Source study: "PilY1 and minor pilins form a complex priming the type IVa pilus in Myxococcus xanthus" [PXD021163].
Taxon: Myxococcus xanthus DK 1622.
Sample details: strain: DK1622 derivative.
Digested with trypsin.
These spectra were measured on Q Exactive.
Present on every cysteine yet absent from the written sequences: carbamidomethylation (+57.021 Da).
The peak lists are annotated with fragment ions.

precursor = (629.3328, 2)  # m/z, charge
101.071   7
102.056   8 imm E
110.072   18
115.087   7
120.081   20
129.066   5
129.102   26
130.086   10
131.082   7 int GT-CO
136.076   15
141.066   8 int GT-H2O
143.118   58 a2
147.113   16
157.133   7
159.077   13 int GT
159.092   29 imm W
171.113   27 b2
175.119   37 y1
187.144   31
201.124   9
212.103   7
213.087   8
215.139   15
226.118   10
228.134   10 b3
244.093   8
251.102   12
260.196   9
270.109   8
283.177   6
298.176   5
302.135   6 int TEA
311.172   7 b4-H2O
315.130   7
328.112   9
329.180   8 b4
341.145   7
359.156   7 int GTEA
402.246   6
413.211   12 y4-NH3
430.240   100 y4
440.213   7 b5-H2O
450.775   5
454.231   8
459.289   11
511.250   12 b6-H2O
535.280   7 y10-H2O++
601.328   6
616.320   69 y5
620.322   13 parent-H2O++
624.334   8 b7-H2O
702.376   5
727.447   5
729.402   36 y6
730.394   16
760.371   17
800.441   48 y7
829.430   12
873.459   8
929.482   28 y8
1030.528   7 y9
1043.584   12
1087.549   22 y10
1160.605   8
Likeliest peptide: GLGTEALWPASR
ID confidence: secure
Modified residues: none | Formula: C56H88N16O17 | Calculated monoisotopic mass: 1256.6513 Da | Mass error: -0.2 ppm | Cleavages seen: 8 of 11 | Organism: Myxococcus xanthus | Observed mass: 1256.651 Da
Further peaks fit a co-eluting peptide: AGADALGWDLGGR [z=2] - b2 129.066, b4 315.130, y4 402.246, y7 760.371, y8 873.459